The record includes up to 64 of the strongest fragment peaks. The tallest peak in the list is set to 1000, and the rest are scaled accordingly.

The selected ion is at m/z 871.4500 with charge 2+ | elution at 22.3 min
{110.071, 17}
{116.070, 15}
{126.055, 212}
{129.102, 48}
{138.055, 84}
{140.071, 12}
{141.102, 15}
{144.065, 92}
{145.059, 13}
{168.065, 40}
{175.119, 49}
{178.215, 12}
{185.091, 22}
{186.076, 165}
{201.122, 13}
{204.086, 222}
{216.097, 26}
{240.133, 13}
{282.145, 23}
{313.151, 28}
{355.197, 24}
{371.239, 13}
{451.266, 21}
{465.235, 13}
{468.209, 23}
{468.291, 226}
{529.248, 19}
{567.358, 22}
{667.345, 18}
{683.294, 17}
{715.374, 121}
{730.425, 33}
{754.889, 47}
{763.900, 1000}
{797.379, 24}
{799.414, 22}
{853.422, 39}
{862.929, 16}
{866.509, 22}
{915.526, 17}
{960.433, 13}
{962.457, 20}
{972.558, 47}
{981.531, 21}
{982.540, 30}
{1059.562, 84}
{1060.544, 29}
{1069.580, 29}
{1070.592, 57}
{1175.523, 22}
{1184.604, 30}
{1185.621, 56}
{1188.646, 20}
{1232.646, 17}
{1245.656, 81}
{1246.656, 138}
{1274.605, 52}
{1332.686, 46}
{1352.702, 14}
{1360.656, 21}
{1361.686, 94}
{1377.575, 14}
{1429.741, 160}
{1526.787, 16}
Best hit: SGAPPSGESGGKYVPPVR 99%
Calculated monoisotopic mass: 1740.8795 Da | Precursor mass error: +3.4 ppm | Intensity explained: 55% | Protein: Eukaryotic translation initiation factor 3 subunit A (LOC103510513, A0A1S3D369) | Protein positions: 603-620 | Organism: Diaphorina citri | Order not shown by the fragments: S1-G2, G11-K12, P16-V17
Peak identities: [(145.059, "b2"), (175.119, "y1"), (185.091, "int(PS)"), (216.097, "b3"), (282.145, "int(PPS)"), (313.151, "b4"), (371.239, "y3"), (451.266, "y4-NH3"), (468.209, "int(PPSGE)"), (468.291, "y4"), (567.358, "y5"), (683.294, "b8"), (715.374, "y14^2"), (730.425, "y6"), (754.889, "y15-H2O^2"), (763.900, "y15^2"), (799.414, "y16^2"), (862.929, "prec-NH3^2"), (915.526, "y8"), (972.558, "y9"), (1175.523, "b13"), (1188.646, "y11"), (1245.656, "y12"), (1274.605, "b14"), (1332.686, "y13"), (1429.741, "y14"), (1526.787, "y15")]

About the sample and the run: Material from Diaphorina citri was analysed. Undigested sample; no protease applied. Mass spectrometer used: Orbitrap Fusion Lumos.